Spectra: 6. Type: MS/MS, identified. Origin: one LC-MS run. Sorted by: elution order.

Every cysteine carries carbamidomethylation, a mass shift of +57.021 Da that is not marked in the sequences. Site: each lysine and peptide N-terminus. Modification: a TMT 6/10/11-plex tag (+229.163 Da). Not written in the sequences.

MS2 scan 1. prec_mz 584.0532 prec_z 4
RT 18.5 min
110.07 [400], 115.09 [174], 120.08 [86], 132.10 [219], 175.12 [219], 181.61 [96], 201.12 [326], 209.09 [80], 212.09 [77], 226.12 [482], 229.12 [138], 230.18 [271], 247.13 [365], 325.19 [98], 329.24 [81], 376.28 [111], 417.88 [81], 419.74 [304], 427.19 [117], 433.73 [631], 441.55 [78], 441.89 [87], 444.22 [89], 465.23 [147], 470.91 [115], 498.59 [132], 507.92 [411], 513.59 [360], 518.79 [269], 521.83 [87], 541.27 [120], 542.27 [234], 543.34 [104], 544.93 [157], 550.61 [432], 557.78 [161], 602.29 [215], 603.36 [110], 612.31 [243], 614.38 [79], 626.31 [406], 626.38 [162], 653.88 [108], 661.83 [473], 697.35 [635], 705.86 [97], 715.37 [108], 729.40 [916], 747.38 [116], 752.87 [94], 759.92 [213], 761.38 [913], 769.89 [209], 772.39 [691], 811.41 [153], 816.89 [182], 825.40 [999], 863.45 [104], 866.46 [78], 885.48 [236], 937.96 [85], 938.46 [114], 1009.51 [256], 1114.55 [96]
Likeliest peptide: VYAGNEHNHAAQQPQVLDI 99%
Chemical formula: C99[13C]4H158N29[15N]O32
Monoisotopic mass: 2332.1763 Da
Precursor error: +3.2 ppm
Precursor neutral mass: 2332.184 Da
Order not shown by the fragments: V1-E6, H7-N8, P14-Q15, V16-L17
Interpreted peaks:
y1: 132.10
y2: 247.13
b6: 863.45
b8: 1114.55
b8++: 557.78
b9++: 626.31
b9+++: 417.88
b10++: 661.83
b10+++: 441.55
b11++: 697.35
b11+++: 465.23
b12++: 761.38
b12+++: 507.92
b13++: 825.40
b13+++: 550.61
b15++: 937.96
y2-H2O: 229.12
b12-NH3++: 752.87
b13-NH3++: 816.89
int QP: 226.12
int PQV: 325.19
imm H: 110.07
b10+++ iso1: 441.89
b15++ iso1: 938.46

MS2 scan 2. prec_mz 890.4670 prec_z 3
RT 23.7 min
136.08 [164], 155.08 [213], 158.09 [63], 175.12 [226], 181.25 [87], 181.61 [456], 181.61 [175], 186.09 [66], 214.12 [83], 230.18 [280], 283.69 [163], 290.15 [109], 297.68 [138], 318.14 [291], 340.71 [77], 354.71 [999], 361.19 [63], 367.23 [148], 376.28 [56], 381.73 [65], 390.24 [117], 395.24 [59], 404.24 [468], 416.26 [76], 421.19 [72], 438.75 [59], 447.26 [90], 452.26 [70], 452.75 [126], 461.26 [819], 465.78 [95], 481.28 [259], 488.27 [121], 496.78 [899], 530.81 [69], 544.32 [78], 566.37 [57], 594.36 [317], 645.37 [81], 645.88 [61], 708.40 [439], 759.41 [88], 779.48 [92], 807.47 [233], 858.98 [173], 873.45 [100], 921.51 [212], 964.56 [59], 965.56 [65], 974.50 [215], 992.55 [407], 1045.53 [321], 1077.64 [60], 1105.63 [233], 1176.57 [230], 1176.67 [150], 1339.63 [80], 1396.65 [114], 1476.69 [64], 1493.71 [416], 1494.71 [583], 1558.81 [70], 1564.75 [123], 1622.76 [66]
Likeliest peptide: HNINVNAIAPGYMATNNTQQLR 99%
Chemical formula: C111[13C]4H186N35[15N]O35S
Monoisotopic mass: 2668.3707 Da
Precursor error: +3.2 ppm
Precursor neutral mass: 2668.379 Da
Order not shown by the fragments: Q20-L21
Interpreted peaks:
y1: 175.12
y3: 416.26
y4: 544.32
y5: 645.37
y6: 759.41
y7: 873.45
y8: 974.50
y9: 1045.53
y10: 1176.57
y11: 1339.63
y12: 1396.65
y13: 1493.71
y14: 1564.75
b1: 367.23
b2: 481.28
b3: 594.36
b3++: 297.68
b4: 708.40
b4++: 354.71
b5: 807.47
b5++: 404.24
b6: 921.51
b6++: 461.26
b7: 992.55
b7++: 496.78
b8: 1105.63
b9: 1176.67
y1-NH3: 158.09
y13-NH3: 1476.69
b5-H2O++: 395.24
b6-H2O++: 452.26
b6-NH3++: 452.75
b7-NH3++: 488.27
a3: 566.37
a5: 779.48
a7: 964.56
a8: 1077.64
int PG: 155.08
int NA: 186.09
int NV: 214.12
int PGY: 318.14
imm Y: 136.08
a7 iso1: 965.56
y13 iso1: 1494.71

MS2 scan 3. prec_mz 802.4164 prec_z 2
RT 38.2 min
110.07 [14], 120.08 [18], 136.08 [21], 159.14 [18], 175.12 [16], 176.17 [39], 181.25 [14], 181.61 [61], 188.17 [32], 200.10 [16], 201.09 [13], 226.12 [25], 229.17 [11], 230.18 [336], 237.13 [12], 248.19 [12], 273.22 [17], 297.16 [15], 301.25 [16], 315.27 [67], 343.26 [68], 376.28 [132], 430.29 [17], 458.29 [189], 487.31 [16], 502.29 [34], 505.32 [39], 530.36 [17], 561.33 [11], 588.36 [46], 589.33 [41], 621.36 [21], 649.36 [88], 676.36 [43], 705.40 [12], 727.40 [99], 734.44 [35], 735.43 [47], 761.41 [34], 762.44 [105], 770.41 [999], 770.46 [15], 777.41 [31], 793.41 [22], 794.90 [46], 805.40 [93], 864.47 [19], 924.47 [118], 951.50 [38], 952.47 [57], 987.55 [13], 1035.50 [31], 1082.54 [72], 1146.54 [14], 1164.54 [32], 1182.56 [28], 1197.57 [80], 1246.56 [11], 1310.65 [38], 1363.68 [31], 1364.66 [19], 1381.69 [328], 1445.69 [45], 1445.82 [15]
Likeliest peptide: IDMSEFM(ox)EK 99%
Chemical formula: C64[13C]8H116N12[15N]2O22S2
Monoisotopic mass: 1602.8039 Da
Precursor error: +8.9 ppm
Precursor neutral mass: 1602.818 Da
Order not shown by the fragments: none
Interpreted peaks:
y1: 376.28
y2: 505.32
y7: 1146.54
b1: 343.26
b2: 458.29
b3: 589.33
b4: 676.36
b5: 805.40
b6: 952.47
y2-H2O: 487.31
y3-CH4SO: 588.36
y4-CH4SO: 735.43
y5-CH4SO: 864.47
y6-CH4SO: 951.50
y7-CH4SO: 1082.54
y8-CH4SO: 1197.57
b7-CH4SO: 1035.50
a1: 315.27
a2: 430.29
a3: 561.33
a5: 777.41
a6: 924.47
prec-CH4SO++: 770.41
prec-H2O++: 793.41
imm F: 120.08

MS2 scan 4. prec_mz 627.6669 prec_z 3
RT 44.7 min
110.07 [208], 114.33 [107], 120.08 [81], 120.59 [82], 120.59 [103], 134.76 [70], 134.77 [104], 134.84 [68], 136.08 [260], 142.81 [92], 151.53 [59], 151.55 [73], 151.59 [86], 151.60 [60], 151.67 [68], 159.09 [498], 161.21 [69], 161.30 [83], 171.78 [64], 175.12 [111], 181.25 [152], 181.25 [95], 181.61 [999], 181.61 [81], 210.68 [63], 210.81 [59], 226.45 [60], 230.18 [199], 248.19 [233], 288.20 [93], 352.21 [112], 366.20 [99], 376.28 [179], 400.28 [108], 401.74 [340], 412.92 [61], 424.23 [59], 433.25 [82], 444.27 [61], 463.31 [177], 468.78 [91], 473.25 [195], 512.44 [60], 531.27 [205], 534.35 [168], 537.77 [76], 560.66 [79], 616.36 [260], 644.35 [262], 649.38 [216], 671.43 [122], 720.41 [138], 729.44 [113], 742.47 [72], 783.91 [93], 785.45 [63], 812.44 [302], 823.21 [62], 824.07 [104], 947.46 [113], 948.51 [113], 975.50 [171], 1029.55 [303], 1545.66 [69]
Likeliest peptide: EGDLPAYWADASK 99%
Chemical formula: C80[13C]8H131N17[15N]2O26
Monoisotopic mass: 1879.9722 Da
Precursor error: +3.6 ppm
Precursor neutral mass: 1879.979 Da
Order not shown by the fragments: E1-D3, P5-A6
Interpreted peaks:
y1: 376.28
y2: 463.31
y3: 534.35
y4: 649.38
y5: 720.41
b3: 531.27
b4: 644.35
b6: 812.44
b7: 975.50
a4: 616.36
imm Y: 136.08
imm W: 159.09

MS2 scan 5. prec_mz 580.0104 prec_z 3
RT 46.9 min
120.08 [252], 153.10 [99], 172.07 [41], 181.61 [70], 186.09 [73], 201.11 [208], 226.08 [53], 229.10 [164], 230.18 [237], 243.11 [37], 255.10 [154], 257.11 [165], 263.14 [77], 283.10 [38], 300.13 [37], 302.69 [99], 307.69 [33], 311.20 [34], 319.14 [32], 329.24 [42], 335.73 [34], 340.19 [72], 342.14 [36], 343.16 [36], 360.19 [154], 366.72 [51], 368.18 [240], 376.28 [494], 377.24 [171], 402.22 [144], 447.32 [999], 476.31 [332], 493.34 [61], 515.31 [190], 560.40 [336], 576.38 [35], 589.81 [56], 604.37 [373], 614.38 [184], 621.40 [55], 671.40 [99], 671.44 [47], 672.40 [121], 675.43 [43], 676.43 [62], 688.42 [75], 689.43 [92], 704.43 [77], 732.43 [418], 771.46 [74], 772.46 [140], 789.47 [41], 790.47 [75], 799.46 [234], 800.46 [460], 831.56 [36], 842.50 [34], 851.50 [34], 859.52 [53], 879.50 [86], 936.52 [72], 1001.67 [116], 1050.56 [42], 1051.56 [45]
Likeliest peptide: FVQQFGNQLAK 99%
Chemical formula: C75[13C]8H130N18[15N]2O20
Monoisotopic mass: 1736.9979 Da
Precursor error: +6.6 ppm
Precursor neutral mass: 1737.009 Da
Order not shown by the fragments: none
Interpreted peaks:
y1: 376.28
y2: 447.32
y3: 560.40
y6: 859.52
b1: 377.24
b2: 476.31
b3: 604.37
b4: 732.43
b5: 879.50
b6: 936.52
b7: 1050.56
y4-NH3: 671.44
y6-NH3: 842.50
a3: 576.38
a4: 704.43
a5: 851.50
int GN: 172.07
imm F: 120.08
b7 iso1: 1051.56

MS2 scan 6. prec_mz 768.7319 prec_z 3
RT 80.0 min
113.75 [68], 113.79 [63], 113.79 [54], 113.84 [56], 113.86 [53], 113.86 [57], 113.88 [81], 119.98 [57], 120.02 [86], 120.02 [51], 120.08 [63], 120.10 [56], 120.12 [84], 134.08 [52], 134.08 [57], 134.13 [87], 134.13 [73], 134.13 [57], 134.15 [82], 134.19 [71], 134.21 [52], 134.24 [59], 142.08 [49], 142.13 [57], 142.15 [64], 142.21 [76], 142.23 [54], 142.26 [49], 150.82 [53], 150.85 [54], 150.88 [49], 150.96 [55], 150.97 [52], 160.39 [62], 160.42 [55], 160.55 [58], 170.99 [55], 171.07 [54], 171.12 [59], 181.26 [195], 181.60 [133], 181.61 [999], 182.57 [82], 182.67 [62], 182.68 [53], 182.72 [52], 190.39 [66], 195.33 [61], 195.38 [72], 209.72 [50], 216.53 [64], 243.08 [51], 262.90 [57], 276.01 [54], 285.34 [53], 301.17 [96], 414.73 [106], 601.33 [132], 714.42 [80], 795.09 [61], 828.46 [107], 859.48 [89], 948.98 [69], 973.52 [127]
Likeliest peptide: FSHLNPDQYNGACLLGLR 90%
Chemical formula: C99[13C]4H159N28[15N]O29S
Monoisotopic mass: 2303.1684 Da
Precursor error: +2.4 ppm
Precursor neutral mass: 2303.174 Da
Order not shown by the fragments: F1-H3, P6-Y9, G11-R18
Interpreted peaks:
y8: 859.48
y9: 973.52
b3: 601.33
b3++: 301.17
b4: 714.42
b5: 828.46
b5++: 414.73

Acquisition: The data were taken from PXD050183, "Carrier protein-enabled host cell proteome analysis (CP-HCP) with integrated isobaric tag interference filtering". The material is from Escherichia coli. Sample details: strain: DH5-alpha; material: cell lysate digest; medium: LB broth. Enzymatic digestion was performed using trypsin. These are HCD spectra acquired on Orbitrap Fusion.